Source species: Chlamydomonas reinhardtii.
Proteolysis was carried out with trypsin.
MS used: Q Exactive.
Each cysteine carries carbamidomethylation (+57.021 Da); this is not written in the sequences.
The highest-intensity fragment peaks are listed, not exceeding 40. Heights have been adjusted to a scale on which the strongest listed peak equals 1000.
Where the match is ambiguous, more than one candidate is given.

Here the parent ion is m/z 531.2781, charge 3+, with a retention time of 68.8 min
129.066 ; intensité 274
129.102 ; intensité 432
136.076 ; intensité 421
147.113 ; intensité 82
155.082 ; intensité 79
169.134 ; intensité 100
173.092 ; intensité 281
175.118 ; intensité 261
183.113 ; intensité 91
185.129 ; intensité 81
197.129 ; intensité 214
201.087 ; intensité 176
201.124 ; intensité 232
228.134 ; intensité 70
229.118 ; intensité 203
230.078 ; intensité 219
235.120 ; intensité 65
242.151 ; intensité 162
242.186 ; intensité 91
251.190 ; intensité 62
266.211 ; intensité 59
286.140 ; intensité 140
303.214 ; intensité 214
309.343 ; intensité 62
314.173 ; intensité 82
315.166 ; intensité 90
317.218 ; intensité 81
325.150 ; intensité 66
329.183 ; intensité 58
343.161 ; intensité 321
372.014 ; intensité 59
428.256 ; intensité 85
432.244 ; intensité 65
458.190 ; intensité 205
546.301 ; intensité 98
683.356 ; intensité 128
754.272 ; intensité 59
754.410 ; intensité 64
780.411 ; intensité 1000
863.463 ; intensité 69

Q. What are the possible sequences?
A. GALDGGLDIPHNEKR, 99%

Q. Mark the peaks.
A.
  175.12 y1
  303.21 y2
  546.30 y4
  683.36 y5
  780.41 y6
  129.07 b2
  242.15 b3
  228.13 int. GGL
  230.08 int. DGG
  286.14 int. LDG
  343.16 int. LDGG

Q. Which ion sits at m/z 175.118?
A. The peak at m/z 175.118 is the ion y1, which here means the last residue (R), charge 1+.